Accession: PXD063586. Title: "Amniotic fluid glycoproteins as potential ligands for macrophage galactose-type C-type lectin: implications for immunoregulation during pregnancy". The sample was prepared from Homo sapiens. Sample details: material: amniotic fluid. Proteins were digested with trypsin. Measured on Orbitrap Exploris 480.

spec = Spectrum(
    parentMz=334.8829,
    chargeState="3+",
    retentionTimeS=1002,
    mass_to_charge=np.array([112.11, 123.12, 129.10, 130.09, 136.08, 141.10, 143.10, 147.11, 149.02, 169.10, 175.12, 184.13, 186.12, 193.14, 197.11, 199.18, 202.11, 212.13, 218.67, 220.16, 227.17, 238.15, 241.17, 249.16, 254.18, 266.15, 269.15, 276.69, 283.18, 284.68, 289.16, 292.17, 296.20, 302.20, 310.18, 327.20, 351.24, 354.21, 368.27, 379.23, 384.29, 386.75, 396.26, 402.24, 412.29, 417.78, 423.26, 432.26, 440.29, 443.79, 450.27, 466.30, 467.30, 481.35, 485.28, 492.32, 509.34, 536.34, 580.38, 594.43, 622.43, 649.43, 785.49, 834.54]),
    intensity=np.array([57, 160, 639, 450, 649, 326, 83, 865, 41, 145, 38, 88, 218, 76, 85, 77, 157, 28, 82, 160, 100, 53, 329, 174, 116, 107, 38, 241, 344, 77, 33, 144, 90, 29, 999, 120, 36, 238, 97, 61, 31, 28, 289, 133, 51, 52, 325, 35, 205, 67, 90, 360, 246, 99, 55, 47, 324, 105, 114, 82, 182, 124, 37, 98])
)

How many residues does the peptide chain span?
8 residues long.

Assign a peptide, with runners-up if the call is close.
APK[Carbamidomethyl]LLIYK
Confidence in the match: 90%

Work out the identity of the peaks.
  129.10 y1-H2O
  130.09 y1-NH3
  136.08 immonium Y
  141.10 a2
  147.11 y1
  169.10 b2
  212.13 y3²⁺
  283.18 internal-PK[Carbamidomethyl]
  292.17 y2-H2O
  310.18 y2
  354.21 b3
  396.26 internal-PK[Carbamidomethyl]L
  412.29 internal-K[Carbamidomethyl]LL
  417.78 y6²⁺
  423.26 y3
  450.27 b4-NH3
  466.30 y7²⁺
  467.30 b4
  509.34 internal-PK[Carbamidomethyl]LL
  536.34 y4
  580.38 b5
  622.43 internal-PK[Carbamidomethyl]LLI
  649.43 y5
  785.49 internal-PK[Carbamidomethyl]LLIY
  834.54 y6